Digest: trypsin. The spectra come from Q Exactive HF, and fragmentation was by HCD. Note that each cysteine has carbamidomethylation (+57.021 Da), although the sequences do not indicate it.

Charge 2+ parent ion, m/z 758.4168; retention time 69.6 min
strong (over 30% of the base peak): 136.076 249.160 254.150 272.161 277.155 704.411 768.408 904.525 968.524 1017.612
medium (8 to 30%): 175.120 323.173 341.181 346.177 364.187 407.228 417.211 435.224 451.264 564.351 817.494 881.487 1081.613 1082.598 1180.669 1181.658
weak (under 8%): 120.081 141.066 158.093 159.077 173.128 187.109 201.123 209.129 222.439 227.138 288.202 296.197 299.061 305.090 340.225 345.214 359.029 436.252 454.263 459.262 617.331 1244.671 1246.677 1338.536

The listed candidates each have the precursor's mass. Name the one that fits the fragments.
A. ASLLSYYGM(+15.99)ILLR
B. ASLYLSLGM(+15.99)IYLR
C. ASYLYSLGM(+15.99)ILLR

Answer: B
b and y ions matched: 6 for A, 12 for B and 5 for C.

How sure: confident
Fragment matches:
- 136.076: Imm-Y
- 141.066: b2-H2O
- 158.093: y1-NH3
- 159.077: b2
- 173.128: internal SL-CO
- 175.120: y1
- 201.123: internal SL
- 249.160: internal LY-CO
- 254.150: b3-H2O
- 272.161: b3
- 277.155: internal LY
- 288.202: y2
- 346.177: internal SLY-H2O
- 364.187: internal SLY
- 407.228: a4
- 417.211: b4-H2O
- 435.224: b4
- 451.264: y3
- 564.351: y4
- 617.331: b6-H2O
- 704.411: y6-CH4SO
- 768.408: y6
- 817.494: y7-CH4SO
- 881.487: y7
- 904.525: y8-CH4SO
- 968.524: y8
- 1017.612: y9-CH4SO
- 1081.613: y9
- 1180.669: y10-CH4SO
- 1244.671: y10